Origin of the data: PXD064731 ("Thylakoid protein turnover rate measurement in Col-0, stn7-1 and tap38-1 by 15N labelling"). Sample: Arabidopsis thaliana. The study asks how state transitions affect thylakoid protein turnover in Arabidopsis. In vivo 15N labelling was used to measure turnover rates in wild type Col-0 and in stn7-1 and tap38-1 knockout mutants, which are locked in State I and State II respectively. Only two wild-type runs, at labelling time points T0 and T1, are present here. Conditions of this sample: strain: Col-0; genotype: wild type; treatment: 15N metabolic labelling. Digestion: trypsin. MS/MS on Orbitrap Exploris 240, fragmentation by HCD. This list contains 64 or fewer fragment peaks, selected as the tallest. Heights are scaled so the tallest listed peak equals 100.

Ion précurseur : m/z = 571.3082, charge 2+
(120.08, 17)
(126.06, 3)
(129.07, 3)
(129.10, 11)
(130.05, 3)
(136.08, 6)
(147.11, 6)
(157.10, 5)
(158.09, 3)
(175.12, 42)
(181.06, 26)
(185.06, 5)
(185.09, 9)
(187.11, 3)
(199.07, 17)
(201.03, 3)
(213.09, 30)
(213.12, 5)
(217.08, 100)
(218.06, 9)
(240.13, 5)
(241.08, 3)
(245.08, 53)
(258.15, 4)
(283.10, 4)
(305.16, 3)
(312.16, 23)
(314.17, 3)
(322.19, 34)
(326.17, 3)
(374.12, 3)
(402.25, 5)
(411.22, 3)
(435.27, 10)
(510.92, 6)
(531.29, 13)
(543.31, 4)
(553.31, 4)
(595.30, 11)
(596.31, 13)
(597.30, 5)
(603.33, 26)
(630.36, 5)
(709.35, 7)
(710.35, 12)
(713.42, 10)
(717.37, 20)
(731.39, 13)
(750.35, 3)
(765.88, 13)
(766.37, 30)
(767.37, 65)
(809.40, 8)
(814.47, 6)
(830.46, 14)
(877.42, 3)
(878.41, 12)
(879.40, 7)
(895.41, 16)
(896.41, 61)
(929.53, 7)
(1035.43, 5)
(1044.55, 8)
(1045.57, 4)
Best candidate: PDVVQPMTVR - 0.99
Modified residues: none
Molecular formula: C49H84N14O15S
Calculated monoisotopic mass: 1140.5961 Da
Bond coverage: 7 of 9
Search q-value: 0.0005
Measured neutral mass: 1140.602 Da
Termini: one end was not made by the enzyme
Order not shown by the fragments: P6-M7, T8-V9
What each peak is: 175.12 y1 +R, 603.33 y5, 731.39 y6 +Q, 830.46 y7 +V, 929.53 y8 +V, 1044.55 y9 +D, 213.09 b2 +PD, 312.16 b3 +V, 411.22 b4 +V, 767.37 b7 +QPM, 158.09 y1-NH3, 750.35 b7-NH3, 185.09 a2, 314.17 int(DVV)